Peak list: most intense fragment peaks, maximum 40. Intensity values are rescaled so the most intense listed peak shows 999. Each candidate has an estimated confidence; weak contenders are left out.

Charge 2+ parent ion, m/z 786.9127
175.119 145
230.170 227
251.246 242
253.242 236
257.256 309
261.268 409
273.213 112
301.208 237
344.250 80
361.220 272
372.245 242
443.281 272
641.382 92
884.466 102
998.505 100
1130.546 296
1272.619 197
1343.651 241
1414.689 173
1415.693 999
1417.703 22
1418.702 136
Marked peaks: y1 175.119 | y3 361.220 | y10 1130.546 | y12 1272.619 | b1 301.208 | b2 372.245 | b3 443.281 | b5 641.382 | b7 884.466 | b8 998.505 | a1 273.213 | a2 344.250 | cleaved tag 230.170
Best hit: (tmt)-AAAPTNENVDVSR
Confidence: almost certain, 99%
Alternatives: -
Modifications: a TMT 6/10/11-plex tag on the N-terminus
Formula: C62[13C]4H110N19[15N]O24
Explained intensity: 46%
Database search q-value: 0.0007
Observed mass: 1571.811 Da

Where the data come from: The material is from Mytilus galloprovincialis. The sample: run type: fraction series; material: gills; mixed conditions: control, solvent control (acetone) and TDCPP 10 µg/L at 7 and 28 days; extract: high pH reversed-phase peptide fraction; fraction: fraction 1. The protease here was trypsin. Analysis was carried out on LTQ Orbitrap Elite.